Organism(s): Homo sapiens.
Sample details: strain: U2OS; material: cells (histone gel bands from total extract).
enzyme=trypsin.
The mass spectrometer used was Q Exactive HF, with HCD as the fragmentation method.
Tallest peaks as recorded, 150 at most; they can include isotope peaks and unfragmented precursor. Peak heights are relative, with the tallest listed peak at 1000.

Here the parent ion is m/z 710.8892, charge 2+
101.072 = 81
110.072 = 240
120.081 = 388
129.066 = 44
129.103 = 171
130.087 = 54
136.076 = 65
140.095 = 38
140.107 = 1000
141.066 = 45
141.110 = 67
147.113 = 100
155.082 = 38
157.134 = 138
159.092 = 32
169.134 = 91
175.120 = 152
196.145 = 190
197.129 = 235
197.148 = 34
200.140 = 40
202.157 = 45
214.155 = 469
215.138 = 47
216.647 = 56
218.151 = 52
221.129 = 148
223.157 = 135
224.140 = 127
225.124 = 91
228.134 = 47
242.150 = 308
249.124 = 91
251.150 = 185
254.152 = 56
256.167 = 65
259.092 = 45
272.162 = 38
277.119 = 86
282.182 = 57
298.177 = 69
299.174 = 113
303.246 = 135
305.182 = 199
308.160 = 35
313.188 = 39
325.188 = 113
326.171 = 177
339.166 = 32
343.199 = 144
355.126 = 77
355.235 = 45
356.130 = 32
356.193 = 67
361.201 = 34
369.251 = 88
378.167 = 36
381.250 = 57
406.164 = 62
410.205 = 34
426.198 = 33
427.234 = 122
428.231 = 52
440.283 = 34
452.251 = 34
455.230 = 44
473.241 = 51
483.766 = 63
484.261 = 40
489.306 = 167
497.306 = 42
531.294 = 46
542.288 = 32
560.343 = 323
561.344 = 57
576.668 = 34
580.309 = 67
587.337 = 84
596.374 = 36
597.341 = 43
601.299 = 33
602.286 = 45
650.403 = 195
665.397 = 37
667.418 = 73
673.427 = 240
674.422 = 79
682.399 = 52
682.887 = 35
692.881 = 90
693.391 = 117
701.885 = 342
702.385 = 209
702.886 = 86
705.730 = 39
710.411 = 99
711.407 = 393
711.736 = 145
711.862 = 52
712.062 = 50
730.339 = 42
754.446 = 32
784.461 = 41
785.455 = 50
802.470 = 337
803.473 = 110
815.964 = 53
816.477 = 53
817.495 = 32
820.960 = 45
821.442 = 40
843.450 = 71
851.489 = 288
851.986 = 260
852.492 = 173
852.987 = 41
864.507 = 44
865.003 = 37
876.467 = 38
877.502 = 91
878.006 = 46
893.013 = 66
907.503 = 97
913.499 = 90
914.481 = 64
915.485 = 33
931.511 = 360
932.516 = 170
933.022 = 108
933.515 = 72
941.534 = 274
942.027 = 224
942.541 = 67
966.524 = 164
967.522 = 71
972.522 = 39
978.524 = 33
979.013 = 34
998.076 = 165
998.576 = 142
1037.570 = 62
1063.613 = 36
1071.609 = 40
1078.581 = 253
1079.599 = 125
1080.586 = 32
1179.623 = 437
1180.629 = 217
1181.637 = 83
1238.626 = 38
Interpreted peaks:
* 101.072 = a(1)
* 120.081 = imm. F
* 129.103 = y(1)-H2O
* 130.087 = y(1)-NH3
* 147.113 = y(1)
* 197.129 = int. LT-H2O
* 200.140 = y(2)-H2O
* 214.155 = a(2)
* 215.138 = int. LT
* 218.151 = y(2)
* 221.129 = int. TF-CO
* 224.140 = b(2)-H2O
* 225.124 = b(2)-NH3
* 242.150 = b(2)
* 249.124 = int. TF
* 254.152 = int. K(+56.03)S-H2O
* 256.167 = int. AK(+56.03)
* 259.092 = int. EE
* 272.162 = int. K(+56.03)S
* 277.119 = int. FE
* 305.182 = y(3)
* 325.188 = b(3)-H2O
* 326.171 = b(3)-NH3
* 343.199 = b(3)
* 369.251 = int. IAK(+56.03)
* 378.167 = int. TFE
* 406.164 = int. FEE
* 473.241 = b(4)-NH3
* 489.306 = y(4)
* 560.343 = y(5)
* 561.344 = y(5) iso1
* 601.299 = b(5)-H2O
* 602.286 = b(5)-NH3
* 673.427 = y(6)
* 701.885 = parent-H2O^2
* 702.385 = parent-H2O^2 iso1
* 702.886 = parent-H2O^2 iso2
* 730.339 = b(6)-H2O
* 784.461 = y(7)-H2O
* 802.470 = y(7)
* 803.473 = y(7) iso1
* 913.499 = y(8)-H2O
* 914.481 = y(8)-NH3
* 915.485 = y(8)-NH3 iso1
* 931.511 = y(8)
* 932.516 = y(8) iso1
* 933.515 = y(8) iso2
* 1078.581 = y(9)
* 1179.623 = y(10)
* 1180.629 = y(10) iso1
* 1181.637 = y(10) iso2
Possible identities: {"QLTFEEIAK(+56.03)SAK": "probable, 90%"}
Mods: propionylation on K9; Calculated mass: 1419.7609 Da; Share of listed intensity explained: 45%; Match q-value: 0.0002; Observed mass: 1419.764 Da; Residues the ladder does not order: Q1-L2